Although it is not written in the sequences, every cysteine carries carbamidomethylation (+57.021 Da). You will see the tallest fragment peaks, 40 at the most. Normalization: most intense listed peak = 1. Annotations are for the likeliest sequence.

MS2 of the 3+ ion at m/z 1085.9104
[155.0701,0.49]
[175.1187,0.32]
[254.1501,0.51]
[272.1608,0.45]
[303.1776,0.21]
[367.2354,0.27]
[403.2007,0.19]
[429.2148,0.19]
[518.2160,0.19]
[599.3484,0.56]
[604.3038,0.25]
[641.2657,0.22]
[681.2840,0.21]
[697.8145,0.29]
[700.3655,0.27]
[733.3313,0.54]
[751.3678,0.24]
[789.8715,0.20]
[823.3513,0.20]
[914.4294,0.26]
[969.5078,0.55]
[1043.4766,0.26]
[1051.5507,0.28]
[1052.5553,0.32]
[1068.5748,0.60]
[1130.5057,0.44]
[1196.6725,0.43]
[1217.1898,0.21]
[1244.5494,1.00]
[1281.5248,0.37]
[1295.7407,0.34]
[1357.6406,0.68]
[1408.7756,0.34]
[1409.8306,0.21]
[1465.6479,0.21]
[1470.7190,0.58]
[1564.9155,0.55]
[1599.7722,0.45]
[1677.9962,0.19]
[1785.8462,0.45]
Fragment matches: 1068.5748 (y10), 599.3484 (y5), 969.5078 (y9), 1564.9155 (y15), 1196.6725 (y11), 1281.5248 (b13), 1295.7407 (y12), 1052.5553 (y10-NH3 iso1), 1051.5507 (y10-NH3), 1465.6479 (b15), 1217.1898 (y24++), 681.2840 (b6), 823.3513 (b8), 1677.9962 (y16)
Best candidate: YPSFADAASQADGLALIGVLVKVGQANPNLQK
Posterior probability: 90%
Mods: none
Molecular formula: C146H235N39O45
Precursor error: -6.3 ppm
Matched intensity: 35%
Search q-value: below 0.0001
Protein match: Carbonic anhydrase 1 (CA1, Q1LZA1)
Location: 129-160
Order not shown by the fragments: Y1-D6, S9-G13, L14-A15, G18-L20, G24-N27, P28-K32

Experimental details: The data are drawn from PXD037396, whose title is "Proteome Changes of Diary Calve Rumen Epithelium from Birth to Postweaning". Taxonomy: Bos taurus. The digesting enzyme was trypsin. Peptides were fragmented with HCD and the spectra were recorded on Q Exactive HF.